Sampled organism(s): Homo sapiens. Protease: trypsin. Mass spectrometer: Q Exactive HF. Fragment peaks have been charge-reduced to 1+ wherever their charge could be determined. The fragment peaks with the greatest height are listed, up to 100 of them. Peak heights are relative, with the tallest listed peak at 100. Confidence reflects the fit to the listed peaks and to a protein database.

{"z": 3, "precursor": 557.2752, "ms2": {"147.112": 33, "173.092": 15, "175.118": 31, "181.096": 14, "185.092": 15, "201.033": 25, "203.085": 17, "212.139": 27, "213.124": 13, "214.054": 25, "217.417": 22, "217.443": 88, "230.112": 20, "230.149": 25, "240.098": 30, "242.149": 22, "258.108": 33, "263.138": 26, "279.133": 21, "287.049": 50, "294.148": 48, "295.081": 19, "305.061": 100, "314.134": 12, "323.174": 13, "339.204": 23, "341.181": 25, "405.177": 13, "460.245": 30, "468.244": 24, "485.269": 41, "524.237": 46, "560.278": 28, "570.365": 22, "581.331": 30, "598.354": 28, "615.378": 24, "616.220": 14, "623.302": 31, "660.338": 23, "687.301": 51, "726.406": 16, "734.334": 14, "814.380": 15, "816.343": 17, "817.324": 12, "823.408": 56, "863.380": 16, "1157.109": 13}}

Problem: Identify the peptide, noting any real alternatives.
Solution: KVEQLQQEYTEM[+15.9949]K (near certain, 99%)

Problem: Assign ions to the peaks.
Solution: {"147.112": "y1", "230.149": "y2-CH4SO", "294.148": "y2", "339.204": "b3-H2O", "405.177": "y3-H2O", "468.244": "b4-NH3", "485.269": "b4", "524.237": "y4", "581.331": "b5-NH3", "598.354": "b5", "623.302": "y5-CH4SO", "687.301": "y5", "726.406": "b6", "816.343": "y6"}

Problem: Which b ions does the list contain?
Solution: b4, b5 and b6.

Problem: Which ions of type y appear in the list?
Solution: y1, y2, y4, y5 and y6.